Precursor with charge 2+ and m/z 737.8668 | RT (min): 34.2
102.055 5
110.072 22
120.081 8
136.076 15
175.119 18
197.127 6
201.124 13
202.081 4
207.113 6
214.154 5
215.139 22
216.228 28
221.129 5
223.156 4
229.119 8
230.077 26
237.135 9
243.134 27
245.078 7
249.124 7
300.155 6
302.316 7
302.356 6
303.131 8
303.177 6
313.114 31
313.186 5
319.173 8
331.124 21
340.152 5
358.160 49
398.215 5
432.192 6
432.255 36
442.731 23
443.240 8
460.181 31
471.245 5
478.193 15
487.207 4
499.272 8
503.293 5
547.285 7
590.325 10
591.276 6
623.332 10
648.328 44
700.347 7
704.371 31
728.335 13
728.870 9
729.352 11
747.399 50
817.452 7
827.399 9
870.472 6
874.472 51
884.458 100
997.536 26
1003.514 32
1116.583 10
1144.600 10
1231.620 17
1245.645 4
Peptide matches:
  NDTFIHVTDLSGR, 99%
Error: -1.5 ppm
Matched intensity: 60%
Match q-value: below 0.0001
From protein: SSU ribosomal protein S11P/S14 (QR46_3214, A0A132NRQ9)
Residues the ladder does not order: N1-D2, S11-G12
Fragment matches: y1+ 175.119 | y3+ 319.173 | y4+ 432.255 | y5+ 547.285 | y6+ 648.328 | y7+ 747.399 | y8+ 884.458 | y8++ 442.731 | y9+ 997.536 | y9++ 499.272 | y10+ 1144.600 | y11+ 1245.645 | y11++ 623.332 | b2+ 230.077 | b3+ 331.124 | b4+ 478.193 | b5+ 591.276 | b6+ 728.335 | b7+ 827.399 | b3-H2O+ 313.114 | b4-H2O+ 460.181 | a2+ 202.081 | a3+ 303.131 | p-H2O++ 728.870 | p-NH3++ 729.352 | internal-VT 201.124 | internal-TF-CO 221.129 | internal-DL 229.119 | internal-HV 237.135 | internal-TF 249.124 | internal-FIH 398.215 | imm. H 110.072 | imm. F 120.081
Likely co-fragmented peptide: IEDLEGINSSLQR, 2+, precursor 737.38. Ions: b2+ 243.134 | y2+ 303.177 | b3+ 358.160 | b4+ 471.245 | y4+ 503.293 | y5+ 590.325 | y6+ 704.371 | y7+ 817.452 | y8+ 874.472 | y9+ 1003.514 | y11+ 1231.620

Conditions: The sample was sourced from Giardia duodenalis assemblage B. Enzymatic digestion was performed using trypsin. Spectra were recorded on Q Exactive HF using HCD fragmentation.